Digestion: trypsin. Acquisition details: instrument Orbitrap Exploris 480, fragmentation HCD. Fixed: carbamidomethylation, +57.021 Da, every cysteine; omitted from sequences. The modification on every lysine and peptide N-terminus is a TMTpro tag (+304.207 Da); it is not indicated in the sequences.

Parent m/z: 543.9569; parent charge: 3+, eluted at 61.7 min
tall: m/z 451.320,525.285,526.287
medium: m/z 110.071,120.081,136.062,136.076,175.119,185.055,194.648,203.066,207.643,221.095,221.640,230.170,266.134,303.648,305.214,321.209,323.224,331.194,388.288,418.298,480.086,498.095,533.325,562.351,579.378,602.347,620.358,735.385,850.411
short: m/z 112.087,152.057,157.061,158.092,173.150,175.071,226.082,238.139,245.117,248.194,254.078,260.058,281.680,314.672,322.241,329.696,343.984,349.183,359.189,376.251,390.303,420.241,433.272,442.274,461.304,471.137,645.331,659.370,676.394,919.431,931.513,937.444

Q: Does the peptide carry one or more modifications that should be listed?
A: The answer is no.

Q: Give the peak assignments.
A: 281.680 is y2-NH3++, 305.214 is intact tag, 390.303 is a1, 418.298 is b1, 451.320 is y1, 533.325 is b2, 562.351 is y2-NH3, 579.378 is y2, 602.347 is b3-H2O, 620.358 is b3, 676.394 is y3-NH3, 735.385 is b4, 850.411 is b5, 919.431 is b6-H2O, 937.444 is b6

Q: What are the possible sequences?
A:
  LDSDDSNQK, 99%

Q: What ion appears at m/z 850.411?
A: Assignment for m/z 850.411: b5, i.e. the first 5 residues (LDSDD), charge 1+.